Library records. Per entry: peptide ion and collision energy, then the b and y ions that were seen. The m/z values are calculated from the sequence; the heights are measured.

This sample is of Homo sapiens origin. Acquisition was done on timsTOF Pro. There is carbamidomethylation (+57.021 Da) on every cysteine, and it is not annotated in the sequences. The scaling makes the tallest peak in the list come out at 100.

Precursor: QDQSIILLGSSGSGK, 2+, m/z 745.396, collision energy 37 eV
244.09/75 <b2>|348.19/71 <y4>|372.15/75 <b3>|459.18/55 <b4>|
522.25/100 <y6>|572.27/45 <b5>|579.27/59 <y7>|685.35/41 <b6>|
692.36/70 <y8>|805.44/72 <y9>|911.52/59 <b8>|918.53/59 <y10>|
1031.61/37 <y11>

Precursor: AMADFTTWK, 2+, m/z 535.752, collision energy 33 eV
333.19/76 <y2>|389.15/100 <b4>|434.24/23 <y3>|535.29/65 <y4>|
682.36/61 <y5>|797.38/29 <y6>|868.42/66 <y7>|999.46/42 <y8>

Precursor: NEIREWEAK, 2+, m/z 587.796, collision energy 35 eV
642.32/52 <b5>|662.31/47 <y5>|818.42/56 <y6>|828.40/100 <b6>|
931.50/4 <y7>|957.44/80 <b7>|1028.48/35 <b8>

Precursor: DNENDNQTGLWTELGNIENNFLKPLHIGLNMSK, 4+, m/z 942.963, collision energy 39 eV
479.23/39 <y4>|555.31/81 <y10^2>|588.19/75 <b5>|649.33/100 <y6>|
702.23/79 <b6>|830.29/56 <b7>|928.00/68 <y16^2>|1041.56/79 <y18^2>|
1070.07/64 <y19^2>|1101.44/50 <b10>|1109.61/74 <y10>|1191.14/59 <y21^2>|
1334.70/58 <y23^2>

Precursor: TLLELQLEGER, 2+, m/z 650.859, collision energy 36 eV
328.22/57 <b3>|361.18/66 <y3>|457.27/46 <b4>|490.23/34 <y4>|
570.35/17 <b5>|603.31/100 <y5>|731.37/65 <y6>|844.45/29 <y7>|
973.49/60 <y8>|1086.58/41 <y9>

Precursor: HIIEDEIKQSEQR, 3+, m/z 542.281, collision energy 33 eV
303.18/55 <y2>|493.28/65 <b4>|509.27/100 <y8^2>|519.25/84 <y4>|
597.31/97 <b10^2>|608.30/50 <b5>|631.30/19 <y10^2>|647.31/53 <y5>|
737.35/29 <b6>|775.41/58 <y6>|850.43/60 <b7>|888.49/73 <y7>|
1132.56/68 <y9>|1261.60/23 <y10>

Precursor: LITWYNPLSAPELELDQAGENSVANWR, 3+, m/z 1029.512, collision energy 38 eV
475.24/68 <y3>|546.28/72 <y4>|616.29/40 <y11^2>|645.35/39 <y5>|
732.38/42 <y6>|791.41/40 <b6>|846.42/50 <y7>|964.46/100 <y17^2>|
975.46/30 <y8>|1001.55/63 <b8>|1032.49/65 <y9>|1103.52/63 <y10>|
1159.61/31 <b10>

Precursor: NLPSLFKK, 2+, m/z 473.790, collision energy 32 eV
275.21/75 <y2>|422.28/19 <y3>|535.36/9 <y4>|622.39/83 <y5>|
719.45/100 <y6>

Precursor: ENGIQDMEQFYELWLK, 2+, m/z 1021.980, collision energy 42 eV
244.09/50 <b2>|260.20/57 <y2>|301.11/42 <b3>|414.20/100 <b4>|
446.28/82 <y3>|542.26/89 <b5>|559.36/53 <y4>|657.28/26 <b6>|
688.40/35 <y5>|788.32/46 <b7>|851.47/77 <y6>|917.37/29 <b8>|
998.53/15 <y7>|1045.43/6 <b9>|1126.59/40 <y8>|1192.49/31 <b10>|
1255.64/38 <y9>|1355.56/25 <b11>|1501.70/23 <y11>

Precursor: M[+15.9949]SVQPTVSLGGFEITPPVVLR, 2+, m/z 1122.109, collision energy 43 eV
334.14/64 <b3>|387.27/83 <y3>|462.20/73 <b4>|660.30/57 <b6>|
680.45/72 <y6>|759.37/100 <b7>|781.49/75 <y7>|846.40/55 <b8>|
894.58/57 <y8>|1284.73/10 <y12>